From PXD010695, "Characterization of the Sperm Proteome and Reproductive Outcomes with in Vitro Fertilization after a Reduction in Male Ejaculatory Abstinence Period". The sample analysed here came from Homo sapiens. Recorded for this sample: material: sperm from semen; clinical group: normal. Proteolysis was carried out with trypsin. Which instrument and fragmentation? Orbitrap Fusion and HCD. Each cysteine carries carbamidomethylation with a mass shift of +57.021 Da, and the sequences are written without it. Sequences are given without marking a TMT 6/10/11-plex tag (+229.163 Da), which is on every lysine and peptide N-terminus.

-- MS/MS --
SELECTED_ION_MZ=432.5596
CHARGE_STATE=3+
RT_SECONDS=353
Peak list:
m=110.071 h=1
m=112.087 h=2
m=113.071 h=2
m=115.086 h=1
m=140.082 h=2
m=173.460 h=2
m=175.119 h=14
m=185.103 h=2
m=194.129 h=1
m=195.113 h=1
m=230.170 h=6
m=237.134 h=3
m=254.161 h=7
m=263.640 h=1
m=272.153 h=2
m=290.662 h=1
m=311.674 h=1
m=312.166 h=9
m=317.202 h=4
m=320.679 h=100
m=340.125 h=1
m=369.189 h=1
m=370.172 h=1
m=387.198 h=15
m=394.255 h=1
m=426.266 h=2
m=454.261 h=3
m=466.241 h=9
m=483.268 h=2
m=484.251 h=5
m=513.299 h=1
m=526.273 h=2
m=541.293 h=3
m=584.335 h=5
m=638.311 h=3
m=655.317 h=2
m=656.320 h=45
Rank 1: SHSDPRPDR (prob. 0.99)
PTMs: only the fixed ones; Formula: C50[13C]4H87N18[15N]O18; Error: -0.9 ppm; Explained intensity: 89%; Cleavages seen: 7 of 8; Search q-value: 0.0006; From protein: Golgi-associated RAB2 interactor protein 5B (GARIN5B, Q8N5Q1); Residues: 254-262; Residues the ladder does not order: P7-D8
Identified fragments: y5++ at 320.68 | b4 at 656.32 | y3 at 387.20 | y1 at 175.12 | y5-NH3++ at 312.17 | internal DPRP at 466.24 | internal PR at 254.16 | intact tag at 230.17 | b1 at 317.20 | b3 at 541.29 | b4-H2O at 638.31 | b2 at 454.26 | y4++ at 272.15 | a2 at 426.27 | y4-NH3 at 526.27 | immonium R-NH3 at 112.09 | a3 at 513.30 | y5-H2O++ at 311.67 | y4-NH3++ at 263.64 | immonium H at 110.07 | y3-NH3 at 370.17 | internal HSD at 340.13 | y3-H2O at 369.19